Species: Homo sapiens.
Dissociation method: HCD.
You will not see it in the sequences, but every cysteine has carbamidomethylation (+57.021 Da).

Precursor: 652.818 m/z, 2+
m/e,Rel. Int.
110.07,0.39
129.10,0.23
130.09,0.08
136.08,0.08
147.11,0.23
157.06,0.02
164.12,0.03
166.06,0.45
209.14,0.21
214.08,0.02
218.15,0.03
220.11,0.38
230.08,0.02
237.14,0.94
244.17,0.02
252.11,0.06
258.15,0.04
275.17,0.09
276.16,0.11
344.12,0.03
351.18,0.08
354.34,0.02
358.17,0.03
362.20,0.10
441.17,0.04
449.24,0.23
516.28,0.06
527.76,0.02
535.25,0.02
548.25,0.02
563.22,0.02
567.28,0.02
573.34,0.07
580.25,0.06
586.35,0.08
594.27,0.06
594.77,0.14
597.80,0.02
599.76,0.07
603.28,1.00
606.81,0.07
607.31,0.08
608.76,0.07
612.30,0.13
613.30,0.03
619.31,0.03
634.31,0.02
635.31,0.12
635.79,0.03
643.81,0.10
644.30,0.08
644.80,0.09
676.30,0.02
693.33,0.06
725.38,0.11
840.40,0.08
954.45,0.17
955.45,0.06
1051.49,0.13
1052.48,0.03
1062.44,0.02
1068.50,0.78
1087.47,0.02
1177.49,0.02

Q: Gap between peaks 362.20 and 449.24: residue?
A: A gap of 87.04 fits serine (S), residue mass 87.03.

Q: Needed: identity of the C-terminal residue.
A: Lysine (K)

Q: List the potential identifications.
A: VHNNDLYSSGAK (confidence 99%)

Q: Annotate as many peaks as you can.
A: {"imm H": 110.07, "y1-H2O": 129.10, "y1-NH3": 130.09, "imm Y": 136.08, "y1": 147.11, "a2": 209.14, "y2": 218.15, "internal-ND": 230.08, "b2": 237.14, "internal-HN": 252.11, "y3-NH3": 258.15, "y3": 275.17, "internal-NND": 344.12, "b3": 351.18, "y4": 362.20, "y5": 449.24, "b5-NH3": 563.22, "b5": 580.25, "y11-H2O++": 594.27, "y11-NH3++": 594.77, "y11++": 603.28, "y6": 612.30, "precursor-H2O++": 643.81, "precursor-NH3++": 644.30, "b6": 693.33, "y7": 725.38, "y8": 840.40, "y9": 954.45, "y10": 1068.50}

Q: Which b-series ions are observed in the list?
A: b2, b3, b5 and b6.

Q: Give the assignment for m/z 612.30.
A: m/z 612.30 corresponds to y6, i.e. the last 6 residues (YSSGAK), charge 1+.

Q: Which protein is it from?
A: Mucin-2 (MUC2, Q02817), residues 823 to 834.